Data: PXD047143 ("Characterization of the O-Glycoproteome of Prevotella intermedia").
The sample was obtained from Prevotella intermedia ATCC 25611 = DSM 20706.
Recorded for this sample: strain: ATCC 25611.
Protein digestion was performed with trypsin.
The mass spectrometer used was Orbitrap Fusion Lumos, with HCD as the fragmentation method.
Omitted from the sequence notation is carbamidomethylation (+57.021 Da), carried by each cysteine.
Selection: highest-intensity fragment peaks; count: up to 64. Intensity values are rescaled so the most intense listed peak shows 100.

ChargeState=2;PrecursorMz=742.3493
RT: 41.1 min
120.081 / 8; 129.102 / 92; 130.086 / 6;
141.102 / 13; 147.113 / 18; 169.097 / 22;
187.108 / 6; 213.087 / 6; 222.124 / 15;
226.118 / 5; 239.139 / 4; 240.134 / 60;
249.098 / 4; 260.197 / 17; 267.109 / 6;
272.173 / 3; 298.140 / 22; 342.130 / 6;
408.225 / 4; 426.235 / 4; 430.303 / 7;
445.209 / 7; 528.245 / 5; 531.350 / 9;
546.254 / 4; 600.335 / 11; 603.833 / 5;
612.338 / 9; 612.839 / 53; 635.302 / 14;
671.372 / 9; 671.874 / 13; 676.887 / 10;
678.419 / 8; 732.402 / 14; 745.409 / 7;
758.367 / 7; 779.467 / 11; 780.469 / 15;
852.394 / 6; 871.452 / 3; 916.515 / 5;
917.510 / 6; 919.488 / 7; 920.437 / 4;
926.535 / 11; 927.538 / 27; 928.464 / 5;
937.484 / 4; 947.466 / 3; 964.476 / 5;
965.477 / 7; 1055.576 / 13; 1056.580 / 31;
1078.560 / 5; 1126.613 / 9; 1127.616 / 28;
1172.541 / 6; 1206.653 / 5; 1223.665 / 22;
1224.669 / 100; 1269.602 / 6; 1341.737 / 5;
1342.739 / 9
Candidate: DVPDEGLEDEIPR
Confidence: probable
Formula: C62H98N16O26
Theoretical neutral mass: 1482.6838 Da
Error: +0.2 ppm
Intensity explained: 6%
Bond coverage: 6 of 12
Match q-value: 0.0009
Taxon: Prevotella intermedia
Neutral mass: 1482.684 Da
Marked peaks: 187.108 is a2 | 272.173 is y2 | 635.302 is y11++ | 758.367 is y6 | 871.452 is y7 | 928.464 is y8 | 1172.541 is y10 | 1269.602 is y11
Further peaks fit a co-eluting peptide: EKPAEFTFTGLLK (2+, m/z 740.91): 147.113 is y1 | 260.197 is y2 | 426.235 is b4 | 430.303 is y4 | 531.350 is y5 | 678.419 is y6 | 779.467 is y7 | 926.535 is y8 | 1055.576 is y9 | 1126.613 is y10 | 1223.665 is y11